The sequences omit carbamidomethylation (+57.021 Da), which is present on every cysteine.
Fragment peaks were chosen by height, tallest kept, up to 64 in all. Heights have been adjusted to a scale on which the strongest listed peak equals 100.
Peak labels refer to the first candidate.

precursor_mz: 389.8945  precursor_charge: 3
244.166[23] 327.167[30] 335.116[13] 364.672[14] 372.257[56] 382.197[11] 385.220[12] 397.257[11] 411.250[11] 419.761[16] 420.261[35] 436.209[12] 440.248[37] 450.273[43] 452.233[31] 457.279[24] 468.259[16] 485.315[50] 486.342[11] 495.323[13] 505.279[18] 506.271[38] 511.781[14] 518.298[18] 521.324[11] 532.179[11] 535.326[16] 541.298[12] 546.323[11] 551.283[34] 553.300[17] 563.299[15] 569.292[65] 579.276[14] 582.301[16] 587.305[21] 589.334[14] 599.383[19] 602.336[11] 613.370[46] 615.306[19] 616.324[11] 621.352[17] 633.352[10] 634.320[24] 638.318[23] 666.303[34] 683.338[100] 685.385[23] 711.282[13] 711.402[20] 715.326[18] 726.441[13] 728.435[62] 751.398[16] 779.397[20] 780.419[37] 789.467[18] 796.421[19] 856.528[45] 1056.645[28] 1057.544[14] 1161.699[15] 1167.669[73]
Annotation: 244.166 y2; 372.257 y3; 599.383 y5; 728.435 y6; 856.528 y7; 485.315 y8(2+); 1056.645 y9; 440.248 b4; 569.292 b5; 683.338 b6; 796.421 b7; 711.402 y6-NH3; 419.761 y7-H2O(2+); 420.261 y7-NH3(2+); 551.283 b5-H2O; 666.303 b6-NH3; 779.397 b7-NH3; 541.298 a5; 1167.669 p
Proposed peptide: (-17.03)-QSIKENLKPK - 99%
Modifications: cyclisation to pyroglutamate on the N-terminus
Chemical formula: C52H90N14O16
Backbone bonds with an ion: 8 of 9
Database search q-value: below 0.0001
Source protein: Ankyrin-3 (Ank3, G5E8K5)
Taxon: Mus musculus
Order not fixed by the main ion series: P9-K10

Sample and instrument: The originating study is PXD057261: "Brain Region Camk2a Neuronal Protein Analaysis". Material from Mus musculus was analysed. The sample: extract: BONCAT-labelled protein enrichment (DBCO beads). Peptides were produced with trypsin as the protease. MS instrument: timsTOF Pro.